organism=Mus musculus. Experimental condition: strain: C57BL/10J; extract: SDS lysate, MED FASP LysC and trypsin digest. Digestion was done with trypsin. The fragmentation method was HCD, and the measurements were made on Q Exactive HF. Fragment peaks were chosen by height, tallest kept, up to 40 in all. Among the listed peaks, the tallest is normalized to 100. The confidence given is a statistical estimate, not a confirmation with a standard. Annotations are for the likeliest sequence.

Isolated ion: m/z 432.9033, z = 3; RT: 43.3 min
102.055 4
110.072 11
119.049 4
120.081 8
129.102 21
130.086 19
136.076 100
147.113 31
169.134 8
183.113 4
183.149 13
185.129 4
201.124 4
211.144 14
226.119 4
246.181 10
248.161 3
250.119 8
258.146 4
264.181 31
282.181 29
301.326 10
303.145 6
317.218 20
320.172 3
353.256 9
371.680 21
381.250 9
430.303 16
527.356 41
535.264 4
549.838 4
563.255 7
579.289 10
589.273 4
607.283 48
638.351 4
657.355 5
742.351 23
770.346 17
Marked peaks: 147.113 is y1 +K, 246.181 is y2 +V, 317.218 is y3 +A, 430.303 is y4 +L, 527.356 is y5 +P, 264.181 is y5 2+, 320.172 is b2 +YR, 607.283 is b5 +ETG, 770.346 is b6 +Y, 129.102 is y1-H2O, 130.086 is y1-NH3, 303.145 is b2-NH3, 589.273 is b5-H2O, 579.289 is a5, 742.351 is a6, 183.149 is PL-CO internal, 185.129 is LA internal, 211.144 is PL internal, 282.181 is PLA internal, 381.250 is PLAV internal, 102.055 is Imm-E, 136.076 is Imm-Y
Ranked matches: {"YRETGYPLAVK": 0.99}
Modifications: none
Molecular formula: C60H93N15O17
Calculated mass: 1295.6874 Da
Cleavages seen: 7 of 10
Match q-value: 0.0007
Protein: Ubiquitin carboxyl-terminal hydrolase 5 (Usp5, P56399)
Position in protein: 237-247
Observed mass: 1295.688 Da
Termini: one end was not made by the enzyme
Residues whose order the peaks leave open: Y1-R2, E3-G5